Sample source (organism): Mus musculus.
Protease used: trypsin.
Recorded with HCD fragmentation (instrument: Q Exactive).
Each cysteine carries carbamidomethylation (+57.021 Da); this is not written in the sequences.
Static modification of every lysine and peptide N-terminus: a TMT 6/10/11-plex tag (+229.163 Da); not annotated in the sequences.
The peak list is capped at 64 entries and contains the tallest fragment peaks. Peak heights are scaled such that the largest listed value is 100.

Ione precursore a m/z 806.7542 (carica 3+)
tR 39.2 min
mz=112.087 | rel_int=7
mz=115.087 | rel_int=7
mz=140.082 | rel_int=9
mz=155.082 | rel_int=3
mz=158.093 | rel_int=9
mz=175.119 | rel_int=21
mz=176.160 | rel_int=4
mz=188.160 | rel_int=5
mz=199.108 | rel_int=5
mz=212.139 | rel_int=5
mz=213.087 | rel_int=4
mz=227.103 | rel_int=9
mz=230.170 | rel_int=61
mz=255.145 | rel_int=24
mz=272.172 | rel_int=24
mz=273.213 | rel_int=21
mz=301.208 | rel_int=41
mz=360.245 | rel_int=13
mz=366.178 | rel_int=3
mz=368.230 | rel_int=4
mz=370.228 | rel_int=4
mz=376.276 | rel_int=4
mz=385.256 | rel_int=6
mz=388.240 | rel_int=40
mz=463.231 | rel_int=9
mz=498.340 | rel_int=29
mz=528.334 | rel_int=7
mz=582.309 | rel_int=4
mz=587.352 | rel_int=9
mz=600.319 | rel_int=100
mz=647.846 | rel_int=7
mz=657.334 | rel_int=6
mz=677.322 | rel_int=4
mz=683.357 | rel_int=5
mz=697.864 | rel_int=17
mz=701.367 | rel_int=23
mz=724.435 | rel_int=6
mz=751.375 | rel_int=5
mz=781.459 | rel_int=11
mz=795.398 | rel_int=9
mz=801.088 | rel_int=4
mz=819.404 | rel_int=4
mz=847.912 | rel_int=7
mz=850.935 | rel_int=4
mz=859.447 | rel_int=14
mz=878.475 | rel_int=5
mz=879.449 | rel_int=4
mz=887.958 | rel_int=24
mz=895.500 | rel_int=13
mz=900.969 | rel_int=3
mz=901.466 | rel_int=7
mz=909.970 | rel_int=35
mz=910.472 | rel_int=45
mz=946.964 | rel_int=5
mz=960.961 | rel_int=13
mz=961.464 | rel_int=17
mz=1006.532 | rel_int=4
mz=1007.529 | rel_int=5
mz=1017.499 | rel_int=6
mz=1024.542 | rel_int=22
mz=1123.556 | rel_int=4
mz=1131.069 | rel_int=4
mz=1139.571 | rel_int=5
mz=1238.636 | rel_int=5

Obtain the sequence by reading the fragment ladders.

The precursor at m/z 806.7542 with charge 3+ has a neutral mass of 2417.241 Da.

y series, C-terminal residue first, counted from water plus a proton (19.018):
y1 175.119: +156.101 = R
y2 272.172: +97.053 = P
y3 385.256: +113.084 = L/I
y4 498.340: +113.084 = L/I
y6 724.435: +226.095 = possibly E + P (order not shown)
y7 781.459: +57.024 = G
y8 895.500: +114.041 = N
y9 1024.542: +129.042 = E
y10 1139.571: +115.029 = D
y11 1238.636: +99.065 = V
Last y ion to MH+: 1179.61 = a stretch that the mass alone does not identify

b series (read from the N-terminus; start 1.007, a proton):
b1 301.208: +300.201 = A with the terminal +229.16
b2 388.240: +87.032 = S
b4 600.319: +212.079 = possibly D + P (order not shown)
b5 701.367: +101.048 = T

Given the precursor mass, the b ion at 701.367 and the y ion at 1238.636 break bonds that are 479.25 apart: a stretch that the mass alone does not identify

Together the steps give AS[gap 212.079]T[gap 479.25]VDENG[gap 226.095]LLPR, with each open stretch written as its mass. Each L may be isoleucine.

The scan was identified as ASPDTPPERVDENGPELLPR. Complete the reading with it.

PD weighs 212.080, for the gap of 212.079.
PPER weighs 479.249, for the gap of 479.25.
PE weighs 226.095, for the gap of 226.095.
Its calculated mass is 2417.239 Da, and the precursor gives 2417.241.

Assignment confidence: 0.99
Matched peaks: 600.319 [b4], 230.170 [whole tag], 910.472 [y16 2+ 13C], 301.208 [b1], 388.240 [b2], 909.970 [y16 2+], 498.340 [y4], 272.172 [y2], 255.145 [y2-NH3], 701.367 [b5], 1024.542 [y9], 273.213 [a1], 175.119 [y1], 961.464 [b16 2+ 13C], 697.864 [b11 2+], 859.447 [y15 2+], 360.245 [a2], 960.961 [b16 2+], 895.500 [y8], 781.459 [y7], 158.093 [y1-NH3], 227.103 [int PE], 847.912 [b14 2+], 901.466 [y16-NH3 2+], 112.087 [immonium R-NH3], 724.435 [y6], 1017.499 [b17 2+], 385.256 [y3], 1139.571 [y10], 1238.636 [y11], 199.108 [int TP], 878.475 [y8-NH3], 1007.529 [y9-H2O 13C], 683.357 [b5-H2O], 1006.532 [y9-H2O], 819.404 [b13 2+], 370.228 [b2-H2O], 213.087 [int PD], 850.935 [y15-NH3 2+], 368.230 [y3-NH3], 582.309 [b4-H2O], 900.969 [y16-H2O 2+], 155.082 [int GP]